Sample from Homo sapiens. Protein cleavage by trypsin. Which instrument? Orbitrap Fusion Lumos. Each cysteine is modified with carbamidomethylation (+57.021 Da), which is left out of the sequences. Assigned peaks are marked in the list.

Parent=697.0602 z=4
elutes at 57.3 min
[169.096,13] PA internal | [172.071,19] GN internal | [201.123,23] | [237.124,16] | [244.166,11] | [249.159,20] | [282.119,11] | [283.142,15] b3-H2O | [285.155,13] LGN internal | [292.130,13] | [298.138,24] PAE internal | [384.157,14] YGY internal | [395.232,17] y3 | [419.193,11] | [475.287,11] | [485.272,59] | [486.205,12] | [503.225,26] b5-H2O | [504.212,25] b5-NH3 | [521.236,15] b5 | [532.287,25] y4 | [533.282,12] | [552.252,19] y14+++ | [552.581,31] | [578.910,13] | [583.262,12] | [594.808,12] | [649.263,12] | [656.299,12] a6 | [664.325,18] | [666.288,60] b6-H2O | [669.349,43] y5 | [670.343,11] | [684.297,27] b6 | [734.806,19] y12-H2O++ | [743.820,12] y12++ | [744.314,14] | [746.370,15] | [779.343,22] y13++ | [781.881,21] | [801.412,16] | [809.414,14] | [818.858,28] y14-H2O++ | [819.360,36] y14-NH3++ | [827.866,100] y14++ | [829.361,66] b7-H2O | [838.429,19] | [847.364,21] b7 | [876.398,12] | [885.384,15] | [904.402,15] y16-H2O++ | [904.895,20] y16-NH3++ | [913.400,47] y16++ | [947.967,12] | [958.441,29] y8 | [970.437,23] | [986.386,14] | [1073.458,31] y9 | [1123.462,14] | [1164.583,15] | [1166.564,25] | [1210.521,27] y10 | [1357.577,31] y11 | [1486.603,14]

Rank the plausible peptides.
{"QATYGYYLGNPAEFHDSSDHHTFK": "near certain"}

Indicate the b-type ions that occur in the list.
b5, b6 and b7.

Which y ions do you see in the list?
y3, y4, y5, y8, y9, y10, y11, y12, y13, y14 and y16.